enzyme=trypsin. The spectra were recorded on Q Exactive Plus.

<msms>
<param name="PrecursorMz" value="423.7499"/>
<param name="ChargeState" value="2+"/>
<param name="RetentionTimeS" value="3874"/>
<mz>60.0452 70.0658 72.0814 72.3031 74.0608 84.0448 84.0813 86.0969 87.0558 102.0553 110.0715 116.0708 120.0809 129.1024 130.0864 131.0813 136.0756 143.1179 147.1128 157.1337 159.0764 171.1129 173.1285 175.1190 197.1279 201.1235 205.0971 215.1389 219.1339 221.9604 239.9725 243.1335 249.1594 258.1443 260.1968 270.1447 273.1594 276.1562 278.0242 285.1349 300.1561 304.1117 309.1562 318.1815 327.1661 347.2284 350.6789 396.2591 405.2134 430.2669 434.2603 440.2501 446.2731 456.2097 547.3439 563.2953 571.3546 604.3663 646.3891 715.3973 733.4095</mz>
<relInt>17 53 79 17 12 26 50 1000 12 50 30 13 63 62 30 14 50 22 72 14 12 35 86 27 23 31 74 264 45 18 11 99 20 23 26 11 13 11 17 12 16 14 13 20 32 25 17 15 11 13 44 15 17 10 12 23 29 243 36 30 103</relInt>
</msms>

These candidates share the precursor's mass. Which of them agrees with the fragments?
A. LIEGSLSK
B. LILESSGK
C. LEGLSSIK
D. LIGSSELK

Answer: C (LEGLSSIK). How many b and y ions does each candidate match? 4 for A, 2 for B, 9 for C and 4 for D.

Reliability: 99%
Assignments:
60.0452: immonium S
84.0448: immonium E-H2O
84.0813: immonium K-NH3
86.0969: immonium L/I
102.0553: immonium E
129.1024: y1-H2O
130.0864: y1-NH3
143.1179: internal GL-CO
147.1128: y1
171.1129: internal GL
173.1285: internal LS-CO
201.1235: internal LS
215.1389: a2
243.1335: b2
258.1443: internal GLS
260.1968: y2
300.1561: b3
347.2284: y3
434.2603: y4
547.3439: y5
604.3663: y6
715.3973: y7-H2O
733.4095: y7